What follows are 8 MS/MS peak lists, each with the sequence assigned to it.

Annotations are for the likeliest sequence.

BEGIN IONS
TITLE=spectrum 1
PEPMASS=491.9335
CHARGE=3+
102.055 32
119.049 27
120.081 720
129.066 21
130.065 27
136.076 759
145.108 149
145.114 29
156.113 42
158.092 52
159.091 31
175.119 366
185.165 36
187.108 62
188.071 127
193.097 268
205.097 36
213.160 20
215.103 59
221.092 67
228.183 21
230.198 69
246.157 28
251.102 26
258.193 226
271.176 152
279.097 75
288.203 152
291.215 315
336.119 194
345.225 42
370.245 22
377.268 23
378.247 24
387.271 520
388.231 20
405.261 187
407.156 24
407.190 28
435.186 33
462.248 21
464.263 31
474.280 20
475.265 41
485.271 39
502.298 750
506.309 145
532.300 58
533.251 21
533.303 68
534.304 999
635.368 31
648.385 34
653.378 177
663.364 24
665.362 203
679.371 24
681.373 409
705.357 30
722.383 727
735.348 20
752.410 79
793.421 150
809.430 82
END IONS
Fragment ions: 175.119 = y1; 288.203 = y2; 387.271 = y3; 502.298 = y4; 665.362 = y5; 722.383 = y6; 793.421 = y7; 258.193 = b1; 405.261 = b2; 534.304 = b3; 681.373 = b4; 752.410 = b5; 809.430 = b6; 158.092 = y1-17; 271.176 = y2-17; 370.245 = y3-17; 485.271 = y4-17; 705.357 = y6-17; 663.364 = b4-18; 230.198 = a1; 377.268 = a2; 506.309 = a3; 653.378 = a4; 129.066 = int AG; 185.165 = int VL-28; 187.108 = int DV-28; 193.097 = int GY-28; 213.160 = int VL; 215.103 = int DV; 221.092 = int GY; 251.102 = int YD-28; 279.097 = int YD; 336.119 = int GYD; 407.156 = int AGYD; 435.186 = int GYDV; 102.055 = immonium E; 120.081 = immonium F; 136.076 = immonium Y; 145.108 = cleaved tag
Interpretation: [iTRAQ4plex]-LFEFAGYDVLR - 99%
Calculated mass: 1472.7786 Da
Intensity explained: 87%
Protein: Arginine--tRNA ligase, cytoplasmic (Rars1, Q9D0I9)
Organism: Mus musculus

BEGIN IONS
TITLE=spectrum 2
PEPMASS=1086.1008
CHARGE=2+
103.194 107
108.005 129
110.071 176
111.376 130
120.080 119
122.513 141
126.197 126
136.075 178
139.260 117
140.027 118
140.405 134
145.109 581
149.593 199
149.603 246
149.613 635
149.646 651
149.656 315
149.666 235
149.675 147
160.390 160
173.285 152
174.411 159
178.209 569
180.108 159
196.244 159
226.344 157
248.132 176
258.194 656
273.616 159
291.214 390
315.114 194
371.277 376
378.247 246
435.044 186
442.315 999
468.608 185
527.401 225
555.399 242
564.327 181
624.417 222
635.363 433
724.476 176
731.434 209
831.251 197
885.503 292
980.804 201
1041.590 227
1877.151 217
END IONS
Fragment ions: 291.214 = y1; 378.247 = y2; 564.327 = y3; 635.363 = y4; 885.503 = y6; 258.194 = b1; 371.277 = b2; 442.315 = b3; 555.399 = b4; 624.417 = b5-18; 527.401 = a4; 110.071 = immonium H; 145.109 = cleaved tag
Interpretation: [iTRAQ4plex]-LIALSVDSVEDHLAWSK[iTRAQ4plex] - 99%
Calculated mass: 2170.1878 Da
Intensity explained: 41%
Protein: Peroxiredoxin-6 (Prdx6b, Q8BG37)
Organism: Mus musculus

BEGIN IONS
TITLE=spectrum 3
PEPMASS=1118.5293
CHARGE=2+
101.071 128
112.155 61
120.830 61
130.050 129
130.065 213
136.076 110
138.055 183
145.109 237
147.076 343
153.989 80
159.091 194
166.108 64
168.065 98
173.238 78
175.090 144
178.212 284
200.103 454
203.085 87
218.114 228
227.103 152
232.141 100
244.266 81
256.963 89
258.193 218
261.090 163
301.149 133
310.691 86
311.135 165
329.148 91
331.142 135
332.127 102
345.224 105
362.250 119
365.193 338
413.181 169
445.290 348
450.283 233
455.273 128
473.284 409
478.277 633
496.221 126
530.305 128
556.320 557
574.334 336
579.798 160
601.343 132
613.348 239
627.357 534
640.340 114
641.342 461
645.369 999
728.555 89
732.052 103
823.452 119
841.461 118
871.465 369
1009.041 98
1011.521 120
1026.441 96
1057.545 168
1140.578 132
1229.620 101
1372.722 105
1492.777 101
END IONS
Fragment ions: 147.076 = y1; 218.114 = y2; 258.193 = b1; 345.224 = b2; 473.284 = b3; 574.334 = b4; 645.369 = b5; 871.465 = b7; 1057.545 = b8; 1229.620 = b10; 130.050 = y1-17; 200.103 = y2-18; 331.142 = y3-18; 332.127 = y3-17; 455.273 = b3-18; 556.320 = b4-18; 627.357 = b5-18; 1140.578 = b9-18; 445.290 = a3; 175.090 = int AM-28; 203.085 = int AM; 227.103 = int PE; 261.090 = int ME; 301.149 = int QTA; 311.135 = int EAQ-18; 329.148 = int EAQ; 413.181 = int PEW; 101.071 = immonium Q; 159.091 = immonium W; 145.109 = cleaved tag
Interpretation: [iTRAQ4plex]-ISQTAPEWTAQAMEAQMAQ - 99%
Calculated mass: 2235.0422 Da
Intensity explained: 59%
Protein: COP9 signalosome complex subunit 4 (Cops4, O88544)
Organism: Mus musculus

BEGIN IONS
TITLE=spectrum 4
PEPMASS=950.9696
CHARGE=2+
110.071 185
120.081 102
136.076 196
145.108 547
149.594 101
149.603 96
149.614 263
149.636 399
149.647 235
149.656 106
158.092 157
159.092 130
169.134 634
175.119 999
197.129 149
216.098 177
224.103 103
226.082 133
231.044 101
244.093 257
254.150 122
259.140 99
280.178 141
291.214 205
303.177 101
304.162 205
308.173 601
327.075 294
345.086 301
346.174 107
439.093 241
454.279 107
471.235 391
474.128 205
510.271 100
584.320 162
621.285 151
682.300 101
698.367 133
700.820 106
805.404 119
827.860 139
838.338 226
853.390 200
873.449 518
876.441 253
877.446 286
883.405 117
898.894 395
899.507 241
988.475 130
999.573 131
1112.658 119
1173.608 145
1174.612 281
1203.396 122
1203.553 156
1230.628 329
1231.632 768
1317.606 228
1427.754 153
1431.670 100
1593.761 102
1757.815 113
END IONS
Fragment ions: 175.119 = y1; 510.271 = y4; 873.449 = y7; 988.475 = y8; 1203.553 = y10; 1317.606 = y11; 1593.761 = y13; 308.173 = b1; 471.235 = b2; 584.320 = b3; 698.367 = b4; 158.092 = y1-17; 259.140 = y2-17; 346.174 = y3-17; 280.178 = a1; 120.081 = immonium F; 136.076 = immonium Y; 145.108 = cleaved tag
Interpretation: [iTRAQ4plex]-YYINSQDYSIFSTR - 90%
Calculated mass: 1899.9125 Da
Intensity explained: 34%

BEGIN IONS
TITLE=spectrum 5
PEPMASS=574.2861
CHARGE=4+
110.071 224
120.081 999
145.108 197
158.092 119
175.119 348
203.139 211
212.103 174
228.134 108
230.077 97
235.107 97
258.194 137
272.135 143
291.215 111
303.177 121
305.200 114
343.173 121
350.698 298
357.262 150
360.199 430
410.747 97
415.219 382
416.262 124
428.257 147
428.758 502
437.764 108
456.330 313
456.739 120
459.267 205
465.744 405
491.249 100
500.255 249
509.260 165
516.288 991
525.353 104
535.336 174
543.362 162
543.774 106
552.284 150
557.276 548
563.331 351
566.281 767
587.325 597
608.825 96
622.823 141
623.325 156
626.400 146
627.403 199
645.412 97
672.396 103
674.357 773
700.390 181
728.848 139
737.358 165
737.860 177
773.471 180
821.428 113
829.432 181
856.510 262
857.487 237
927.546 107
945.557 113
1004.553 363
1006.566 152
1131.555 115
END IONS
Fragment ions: 175.119 = y1; 360.199 = y3; 459.267 = y4; 516.288 = y5; 587.325 = y6; 674.357 = y7; 821.428 = y8; 258.194 = b1; 416.262 = b3; 563.331 = b4; 700.390 = b5; 350.698 = b5^2; 829.432 = b6; 415.219 = b6^2; 465.744 = b7^2; 509.260 = b8^2; 1131.555 = b9; 566.281 = b9^2; 622.823 = b10^2; 737.358 = b12^2; 158.092 = y1-17; 272.135 = y2-17; 343.173 = y3-17; 456.739 = b7-18^2; 500.255 = b8-18^2; 557.276 = b9-18^2; 728.848 = b12-17^2; 535.336 = a4; 672.396 = a5; 228.134 = int NI; 230.077 = int ND; 235.107 = int FS; 110.071 = immonium H; 120.081 = immonium F; 145.108 = cleaved tag; 623.325 = b10^2 M+1; 737.860 = b12^2 M+1
Interpretation: [iTRAQ4plex]-LTGFHETSNINDFSAGVANR - 99%
Calculated mass: 2293.1209 Da
Intensity explained: 70%
Protein: Glutamine synthetase (Glul, P15105)
Organism: Mus musculus

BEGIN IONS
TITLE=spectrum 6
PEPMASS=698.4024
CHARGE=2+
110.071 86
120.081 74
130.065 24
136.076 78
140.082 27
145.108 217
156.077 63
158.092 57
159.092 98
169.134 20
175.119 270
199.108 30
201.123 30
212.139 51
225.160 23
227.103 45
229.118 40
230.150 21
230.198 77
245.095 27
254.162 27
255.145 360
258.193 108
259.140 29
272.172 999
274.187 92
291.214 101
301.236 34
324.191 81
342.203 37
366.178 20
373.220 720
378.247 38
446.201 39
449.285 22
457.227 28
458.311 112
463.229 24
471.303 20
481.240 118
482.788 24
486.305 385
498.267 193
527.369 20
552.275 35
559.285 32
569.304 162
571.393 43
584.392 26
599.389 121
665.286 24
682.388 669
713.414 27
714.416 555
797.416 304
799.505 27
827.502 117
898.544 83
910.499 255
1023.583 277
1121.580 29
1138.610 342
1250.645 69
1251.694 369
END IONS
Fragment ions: 175.119 = y1; 272.172 = y2; 498.267 = y4; 569.304 = y5; 682.388 = y6; 797.416 = y7; 910.499 = y8; 1023.583 = y9; 1138.610 = y10; 258.193 = b1; 373.220 = b2; 486.305 = b3; 599.389 = b4; 714.416 = b5; 827.502 = b6; 898.544 = b7; 158.092 = y1-17; 254.162 = y2-18; 255.145 = y2-17; 481.240 = y4-17; 552.275 = y5-17; 1121.580 = y10-17; 230.198 = a1; 458.311 = a3; 571.393 = a4; 799.505 = a6; 199.108 = int PE-28; 201.123 = int DL-28; 227.103 = int PE; 229.118 = int DL; 342.203 = int DLL; 457.227 = int DLLD; 145.108 = cleaved tag
Interpretation: [iTRAQ4plex]-LDLLDLAPEPR - 99%
Calculated mass: 1394.7891 Da
Intensity explained: 80%
Protein: Beta-1,4 N-acetylgalactosaminyltransferase 1 (B4galnt1, Q09200)
Organism: Mus musculus

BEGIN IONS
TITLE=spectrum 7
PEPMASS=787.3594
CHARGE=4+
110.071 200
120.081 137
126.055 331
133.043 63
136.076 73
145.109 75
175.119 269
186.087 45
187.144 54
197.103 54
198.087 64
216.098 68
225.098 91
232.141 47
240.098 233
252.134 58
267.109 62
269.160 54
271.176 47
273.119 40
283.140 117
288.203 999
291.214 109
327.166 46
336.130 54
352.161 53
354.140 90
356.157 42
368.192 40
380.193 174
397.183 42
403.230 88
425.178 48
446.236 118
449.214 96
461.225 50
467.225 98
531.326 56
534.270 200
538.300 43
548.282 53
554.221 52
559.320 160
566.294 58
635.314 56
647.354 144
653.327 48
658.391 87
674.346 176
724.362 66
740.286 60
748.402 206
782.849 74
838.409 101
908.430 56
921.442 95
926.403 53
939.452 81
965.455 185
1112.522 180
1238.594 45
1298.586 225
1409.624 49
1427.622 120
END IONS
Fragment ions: 175.119 = y1; 288.203 = y2; 403.230 = y3; 534.270 = y4; 647.354 = y5; 748.402 = y6; 908.430 = y7; 965.455 = y8; 1112.522 = y9; 1298.586 = y11; 1427.622 = y12; 782.849 = y13^2; 926.403 = y16^2; 271.176 = y2-17; 1409.624 = y12-18; 240.098 = b2-18; 327.166 = a3; 186.087 = int GQ; 197.103 = int SH-28; 198.087 = int QS-18; 216.098 = int QS; 225.098 = int SH; 252.134 = int PPG; 267.109 = int HE; 273.119 = int GQS; 283.140 = int PGQ; 336.130 = int ESH-18; 354.140 = int ESH; 380.193 = int PPGQ; 425.178 = int AESH; 467.225 = int PPGQS; 566.294 = int PPGQSV; 110.071 = immonium H; 120.081 = immonium F; 133.043 = immonium C(cam)
Interpretation: [Acetyl]-TNPPGQSVSANTVAESHEGEFGC[Carbamidomethyl]TLMDLR - 90%
Calculated mass: 3145.4081 Da
Intensity explained: 66%
Protein: Plasma membrane calcium-transporting ATPase 4 (Atp2b4, Q6Q477)
Organism: Mus musculus

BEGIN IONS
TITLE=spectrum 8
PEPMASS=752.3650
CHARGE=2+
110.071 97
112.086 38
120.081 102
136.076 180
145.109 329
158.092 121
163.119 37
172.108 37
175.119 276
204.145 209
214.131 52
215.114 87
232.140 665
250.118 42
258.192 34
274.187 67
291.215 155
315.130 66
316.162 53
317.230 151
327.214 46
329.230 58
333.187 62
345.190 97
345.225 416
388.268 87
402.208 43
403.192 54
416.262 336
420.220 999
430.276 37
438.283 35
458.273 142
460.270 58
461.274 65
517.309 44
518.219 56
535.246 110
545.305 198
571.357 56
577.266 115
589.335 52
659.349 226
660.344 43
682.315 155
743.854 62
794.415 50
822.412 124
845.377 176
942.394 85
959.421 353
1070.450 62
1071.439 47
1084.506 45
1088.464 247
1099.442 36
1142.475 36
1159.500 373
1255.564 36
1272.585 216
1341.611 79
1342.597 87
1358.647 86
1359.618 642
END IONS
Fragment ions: 175.119 = y1; 333.187 = y3; 420.220 = y4; 535.246 = y5; 682.315 = y6; 845.377 = y7; 959.421 = y8; 1088.464 = y9; 1159.500 = y10; 232.140 = b1; 345.225 = b2; 416.262 = b3; 545.305 = b4; 659.349 = b5; 822.412 = b6; 1084.506 = b8; 1272.585 = b10; 158.092 = y1-17; 214.131 = y2-18; 215.114 = y2-17; 316.162 = y3-17; 402.208 = y4-18; 403.192 = y4-17; 518.219 = y5-17; 942.394 = y8-17; 1070.450 = y9-18; 1071.439 = y9-17; 1142.475 = y10-17; 327.214 = b2-18; 1255.564 = b10-17; 204.145 = a1; 317.230 = a2; 388.268 = a3; 517.309 = a4; 794.415 = a6; 743.854 = precursor-17^2; 315.130 = int AEN; 112.086 = immonium R-17; 120.081 = immonium F; 136.076 = immonium Y; 145.109 = cleaved tag
Interpretation: [iTRAQ4plex]-SLAENYFDSTGR - 99%
Calculated mass: 1502.7123 Da
Intensity explained: 77%
Protein: Glutathione S-transferase LANCL1 (Lancl1, O89112)
Organism: Mus musculus

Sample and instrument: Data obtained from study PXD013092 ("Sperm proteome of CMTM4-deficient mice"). Sample source (organism): Mus musculus. Recorded for this sample: material: sperm; itraq mix: Cmtm4 knockout and wild type. Cleavage enzyme: trypsin. For these measurements the instrument was Q Exactive.